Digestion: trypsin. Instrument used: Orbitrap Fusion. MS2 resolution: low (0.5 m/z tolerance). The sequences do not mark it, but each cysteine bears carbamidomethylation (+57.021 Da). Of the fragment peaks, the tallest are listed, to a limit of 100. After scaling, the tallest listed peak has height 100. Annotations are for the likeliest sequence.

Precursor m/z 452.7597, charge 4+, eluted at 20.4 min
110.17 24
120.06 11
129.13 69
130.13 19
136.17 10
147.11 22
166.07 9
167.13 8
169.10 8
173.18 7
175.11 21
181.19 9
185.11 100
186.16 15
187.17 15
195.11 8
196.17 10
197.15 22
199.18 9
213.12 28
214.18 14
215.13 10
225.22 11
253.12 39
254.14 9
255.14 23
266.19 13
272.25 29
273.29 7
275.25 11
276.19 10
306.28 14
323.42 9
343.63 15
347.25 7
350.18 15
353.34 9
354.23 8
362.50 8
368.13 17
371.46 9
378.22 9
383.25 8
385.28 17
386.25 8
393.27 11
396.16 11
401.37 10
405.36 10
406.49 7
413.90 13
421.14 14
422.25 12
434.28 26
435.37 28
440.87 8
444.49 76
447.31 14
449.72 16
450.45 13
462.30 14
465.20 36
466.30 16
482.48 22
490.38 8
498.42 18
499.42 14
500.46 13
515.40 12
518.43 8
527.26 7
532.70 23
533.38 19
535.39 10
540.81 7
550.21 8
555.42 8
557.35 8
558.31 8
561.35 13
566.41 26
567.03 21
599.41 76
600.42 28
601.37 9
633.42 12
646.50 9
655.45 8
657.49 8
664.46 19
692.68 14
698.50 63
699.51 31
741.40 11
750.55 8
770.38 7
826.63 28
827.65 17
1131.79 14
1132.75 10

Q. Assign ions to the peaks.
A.
m/z 110.17: H immonium
m/z 175.11: y1
m/z 185.11: a2
m/z 255.14: y2-NH3
m/z 272.25: y2
m/z 385.28: y3
m/z 482.48: y8 2+
m/z 498.42: y4
m/z 566.41: y10 2+
m/z 599.41: y5
m/z 600.42: y5 M+1
m/z 692.68: y12 2+
m/z 698.50: y6
m/z 699.51: y6 M+1
m/z 826.63: y7
m/z 827.65: y7 M+1
m/z 1131.79: y10
m/z 1132.75: y10 M+1

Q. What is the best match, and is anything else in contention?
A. LVPDHDPAHKVTIIPR
P(correct): 99%

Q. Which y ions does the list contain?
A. y1, y2, y3, y4, y5, y6, y7, y8, y10 and y12.